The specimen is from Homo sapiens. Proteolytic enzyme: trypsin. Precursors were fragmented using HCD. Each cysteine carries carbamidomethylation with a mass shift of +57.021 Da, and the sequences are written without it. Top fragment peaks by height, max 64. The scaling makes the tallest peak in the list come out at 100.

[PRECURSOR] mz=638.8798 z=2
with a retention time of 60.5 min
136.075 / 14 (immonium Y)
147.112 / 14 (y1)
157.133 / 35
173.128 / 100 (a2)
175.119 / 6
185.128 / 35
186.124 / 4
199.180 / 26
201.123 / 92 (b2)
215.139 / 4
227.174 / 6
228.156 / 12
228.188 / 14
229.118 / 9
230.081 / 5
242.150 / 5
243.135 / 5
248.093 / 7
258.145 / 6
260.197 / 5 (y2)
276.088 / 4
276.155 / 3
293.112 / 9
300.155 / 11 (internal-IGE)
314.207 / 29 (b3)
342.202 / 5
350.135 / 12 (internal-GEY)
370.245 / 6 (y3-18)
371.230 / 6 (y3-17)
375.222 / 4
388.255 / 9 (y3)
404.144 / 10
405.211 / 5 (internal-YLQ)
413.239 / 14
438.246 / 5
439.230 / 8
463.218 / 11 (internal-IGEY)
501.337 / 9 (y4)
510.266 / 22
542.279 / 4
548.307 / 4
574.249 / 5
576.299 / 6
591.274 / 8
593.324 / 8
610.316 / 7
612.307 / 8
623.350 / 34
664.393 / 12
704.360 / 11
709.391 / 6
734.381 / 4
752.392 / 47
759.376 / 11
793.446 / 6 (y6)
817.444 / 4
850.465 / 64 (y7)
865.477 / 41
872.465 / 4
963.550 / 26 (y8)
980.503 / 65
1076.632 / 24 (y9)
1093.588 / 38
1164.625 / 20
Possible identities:
* TVLIGEYLQIK, 0.99
Modified residues: none | Molecular formula: C60H101N13O17 | Calculated monoisotopic mass: 1275.7438 Da | Cleavages seen: 8 of 10 | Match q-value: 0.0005 | Source protein: Fibroblast growth factor receptor 2 (FGFR2, P21802) | Protein positions: 85-95 | Protein's organism: Homo sapiens | Order taken from the database: T1-V2, E6-Y7
Apparently also in the isolation window: LALDIEIATYR/2 at m/z 639.36, with y1 175.119, b2 185.128, b4 413.239, y3 439.230, y4 510.266, y5 623.350, y6 752.392, y7 865.477, y8 980.503, y9 1093.588, y10 1164.625